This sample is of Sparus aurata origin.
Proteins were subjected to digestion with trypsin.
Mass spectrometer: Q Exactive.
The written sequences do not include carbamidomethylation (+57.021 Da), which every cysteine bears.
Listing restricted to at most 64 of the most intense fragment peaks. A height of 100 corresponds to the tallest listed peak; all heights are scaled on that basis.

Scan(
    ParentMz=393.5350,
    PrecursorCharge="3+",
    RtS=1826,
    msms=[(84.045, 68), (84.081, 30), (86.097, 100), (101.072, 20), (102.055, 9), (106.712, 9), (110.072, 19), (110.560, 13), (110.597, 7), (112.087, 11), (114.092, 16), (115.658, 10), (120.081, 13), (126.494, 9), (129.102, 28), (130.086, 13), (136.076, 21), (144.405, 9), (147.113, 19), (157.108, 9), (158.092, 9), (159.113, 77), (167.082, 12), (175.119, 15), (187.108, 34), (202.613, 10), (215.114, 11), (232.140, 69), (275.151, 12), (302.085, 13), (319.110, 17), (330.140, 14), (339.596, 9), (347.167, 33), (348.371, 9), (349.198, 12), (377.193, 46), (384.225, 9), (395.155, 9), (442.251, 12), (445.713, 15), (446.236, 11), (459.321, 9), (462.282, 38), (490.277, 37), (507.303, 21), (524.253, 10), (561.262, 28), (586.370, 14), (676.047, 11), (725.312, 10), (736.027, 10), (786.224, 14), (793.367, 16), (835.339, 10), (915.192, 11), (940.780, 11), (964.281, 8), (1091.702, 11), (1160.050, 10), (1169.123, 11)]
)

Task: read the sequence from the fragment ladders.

At charge 3+, a precursor m/z of 393.5350 gives a neutral mass of 1177.583 Da.

y series read C-terminus first; origin at water plus a proton (19.018):
y1 175.119: +156.101 = R
y2 232.140: +57.021 = G
y3 347.167: +115.027 = D
y4 446.236: +99.069 = V
y5 561.262: +115.026 = D
Remaining mass between the last y ion and MH+: 617.33 = a gap of unknown composition

Reading the b ions from the N-terminus, with a proton (1.007) as the start:
b? 377.193: +376.186 = a gap of unknown composition
b? 490.277: +113.084 = L/I

From b 490.277, y 561.262 and the neutral mass: 128.06 = Q

Together the steps give [376.186]LQDVDGR, with each open stretch written as its mass. Any L could be I.

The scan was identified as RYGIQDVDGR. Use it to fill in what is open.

RYG accounts for the 376.186 gap (calc. 376.186).
Its calculated mass is 1177.584 Da, and the precursor gives 1177.583.

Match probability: 99%
Annotated peaks: 175.119 is y1; 232.140 is y2; 347.167 is y3; 446.236 is y4; 561.262 is y5; 377.193 is b3; 490.277 is b4; 157.108 is y1-18; 158.092 is y1-17; 215.114 is y2-17; 330.140 is y3-17; 349.198 is a3; 462.282 is a4; 84.045 is imm(Q-17); 86.097 is imm(L/I); 101.072 is imm(Q); 112.087 is imm(R-17); 136.076 is imm(Y)